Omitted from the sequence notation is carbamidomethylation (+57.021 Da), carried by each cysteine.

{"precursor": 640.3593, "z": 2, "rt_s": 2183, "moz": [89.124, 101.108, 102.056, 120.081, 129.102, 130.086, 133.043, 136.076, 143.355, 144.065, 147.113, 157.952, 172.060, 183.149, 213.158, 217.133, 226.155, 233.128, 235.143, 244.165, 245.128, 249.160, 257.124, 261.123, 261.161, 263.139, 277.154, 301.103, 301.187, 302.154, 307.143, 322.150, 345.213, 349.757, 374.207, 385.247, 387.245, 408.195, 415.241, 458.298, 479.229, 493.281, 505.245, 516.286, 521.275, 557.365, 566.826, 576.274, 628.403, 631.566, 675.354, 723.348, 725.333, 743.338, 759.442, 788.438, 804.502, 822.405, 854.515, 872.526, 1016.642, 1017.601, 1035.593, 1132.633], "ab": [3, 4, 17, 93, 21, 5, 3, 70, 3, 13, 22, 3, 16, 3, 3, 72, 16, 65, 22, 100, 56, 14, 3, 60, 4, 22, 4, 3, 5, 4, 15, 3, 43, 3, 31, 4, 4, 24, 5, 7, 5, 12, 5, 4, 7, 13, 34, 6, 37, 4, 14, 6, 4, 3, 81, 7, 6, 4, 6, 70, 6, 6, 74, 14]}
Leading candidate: FPYLMAVLTPK
ID confidence: 0.99
Modified residues: none | Chemical formula: C63H98N12O14S | Monoisotopic mass: 1278.7046 Da | Precursor error: -0.4 ppm | Backbone bonds with an ion: 10 of 10 | Observed mass: 1278.704 Da
Identified fragments:
Imm-K 101.108
Imm-F 120.081
y1-H2O 129.102
y1-NH3 130.086
Imm-Y 136.076
y1 147.113
int(VL) 213.158
a2 217.133
y2-H2O 226.155
int(PY-CO) 233.128
y2 244.165
b2 245.128
int(YL-CO) 249.160
int(PY) 261.123
int(YL) 277.154
int(MAV) 302.154
y3 345.213
int(PYL) 374.207
int(AVLT) 385.247
b3 408.195
y4 458.298
int(YLMA) 479.229
a4 493.281
int(PYLM) 505.245
b4 521.275
y5 557.365
y10^2 566.826
y6 628.403
int(PYLMAV) 675.354
b6 723.348
y7 759.442
y8-H2O 854.515
y8 872.526
y9 1035.593
y10 1132.633

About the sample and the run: The sample comes from Homo sapiens. The sample: run type: fraction series; strain: Hep3B; material: cells; health: hepatocellular carcinoma; method: Q Exactive, data-dependent LC-MS/MS; fraction: fraction 24. Note that fragmentation was by HCD.